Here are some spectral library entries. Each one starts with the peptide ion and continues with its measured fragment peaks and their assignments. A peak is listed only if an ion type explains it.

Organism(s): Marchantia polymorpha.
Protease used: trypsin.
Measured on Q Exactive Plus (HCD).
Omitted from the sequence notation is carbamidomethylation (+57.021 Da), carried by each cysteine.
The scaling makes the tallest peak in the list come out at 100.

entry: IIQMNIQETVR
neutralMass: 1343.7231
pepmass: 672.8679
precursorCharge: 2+
mz_array: [101.071, 175.119, 199.180, 227.175, 242.149, 355.233, 375.234, 504.279, 550.779, 632.336, 745.419, 859.462, 990.500, 1100.539, 1101.533, 1118.559]
intensity_array: [35, 22, 100, 53, 20, 32, 12, 13, 45, 46, 23, 53, 70, 8, 18, 85]
annotation: ["imm. Q", "y1", "a2", "b2", "internal IQ", "b3", "y3", "y4", "y9-18^2", "y5", "y6", "y7", "y8", "y9-18", "y9-17", "y9"]
Certainty: very strong, 99%

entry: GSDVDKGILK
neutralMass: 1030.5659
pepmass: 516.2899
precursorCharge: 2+
mz_array: [117.066, 127.050, 129.102, 130.086, 145.061, 147.113, 242.077, 260.087, 260.196, 386.748, 430.302, 444.264, 487.777, 507.284, 558.399, 673.423, 772.493, 887.513]
intensity_array: [32, 17, 92, 67, 39, 100, 35, 35, 38, 25, 20, 36, 29, 19, 29, 59, 23, 30]
annotation: ["a2", "b2-18", "y1-18", "y1-17", "b2", "y1", "b3-18", "b3", "y2", "y7^2", "y4", "y8^2", "y9^2", "precursor-18^2", "y5", "y6", "y7", "y8"]
Certainty: very strong, 99%

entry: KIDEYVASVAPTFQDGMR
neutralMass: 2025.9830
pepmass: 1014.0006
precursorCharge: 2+
mz_array: [136.075, 175.119, 214.191, 339.202, 357.213, 363.180, 408.139, 486.256, 507.208, 621.321, 631.307, 649.318, 720.388, 748.388, 791.427, 819.420, 906.455, 951.433, 987.519, 1005.515, 1022.471, 1076.560, 1121.536, 1208.570, 1279.606, 1378.677, 1541.748, 1785.796]
intensity_array: [12, 17, 8, 7, 16, 54, 17, 11, 13, 16, 6, 22, 20, 37, 7, 27, 15, 98, 15, 34, 100, 31, 34, 65, 92, 41, 17, 13]
annotation: ["imm. Y", "y1", "a2", "b3-18", "b3", "y3", "internal DEY", "b4", "internal DEYV", "a5", "b5-18", "b5", "a6", "b6", "a7", "b7", "b8", "y8", "b9-18", "b9", "y9", "b10", "y10", "y11", "y12", "y13", "y14", "y16"]
Certainty: very strong, 99%